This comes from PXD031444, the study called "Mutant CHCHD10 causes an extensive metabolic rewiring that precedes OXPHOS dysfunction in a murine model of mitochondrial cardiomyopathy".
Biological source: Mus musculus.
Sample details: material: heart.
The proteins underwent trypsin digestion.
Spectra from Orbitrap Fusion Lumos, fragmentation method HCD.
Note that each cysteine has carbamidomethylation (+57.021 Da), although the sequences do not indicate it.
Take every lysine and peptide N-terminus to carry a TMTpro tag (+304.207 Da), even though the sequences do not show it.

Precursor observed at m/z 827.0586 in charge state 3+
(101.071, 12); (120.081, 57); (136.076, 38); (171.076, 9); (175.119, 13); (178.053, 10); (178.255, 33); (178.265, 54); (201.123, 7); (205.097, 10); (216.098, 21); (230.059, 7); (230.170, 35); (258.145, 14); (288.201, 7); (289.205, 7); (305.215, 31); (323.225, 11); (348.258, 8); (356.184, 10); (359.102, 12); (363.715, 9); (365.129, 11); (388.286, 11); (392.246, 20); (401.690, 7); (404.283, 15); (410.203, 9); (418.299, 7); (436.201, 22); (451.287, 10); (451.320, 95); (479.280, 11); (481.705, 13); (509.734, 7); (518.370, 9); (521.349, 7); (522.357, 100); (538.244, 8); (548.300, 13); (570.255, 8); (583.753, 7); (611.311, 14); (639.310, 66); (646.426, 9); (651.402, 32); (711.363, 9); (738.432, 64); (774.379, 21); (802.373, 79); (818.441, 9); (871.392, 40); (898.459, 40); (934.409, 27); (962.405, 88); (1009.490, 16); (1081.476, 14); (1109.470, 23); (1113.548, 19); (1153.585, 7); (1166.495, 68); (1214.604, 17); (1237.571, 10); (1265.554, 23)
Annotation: 451.320 -> y1, 522.357 -> y2, 651.402 -> y3, 738.432 -> y4, 898.459 -> y5, 1113.548 -> y7, 1214.604 -> y8, 392.246 -> b1, 479.280 -> b2, 639.310 -> b3, 802.373 -> b4, 962.405 -> b5, 1109.470 -> b6, 1166.495 -> b7, 1265.554 -> b8, 1009.490 -> y6-NH3, 451.287 -> a2, 611.311 -> a3, 774.379 -> a4, 934.409 -> a5, 1081.476 -> a6, 1237.571 -> a8, 201.123 -> internal VT, 205.097 -> internal FG, 216.098 -> internal SQ, 258.145 -> internal GVT, 365.129 -> internal CFG, 101.071 -> immonium Q, 120.081 -> immonium F, 136.076 -> immonium Y, 305.215 -> intact tag
Candidate: SSCYCFGVTSQCSEAK
Conf.: very high, 99%
Runners-up: none in contention
Formula: C91[13C]14H165N23[15N]4O35S3
Matched intensity: 71%
Backbone bonds with an ion: 14 of 15
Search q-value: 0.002
Taxon: Mus musculus
Residues whose order the peaks leave open: S10-Q11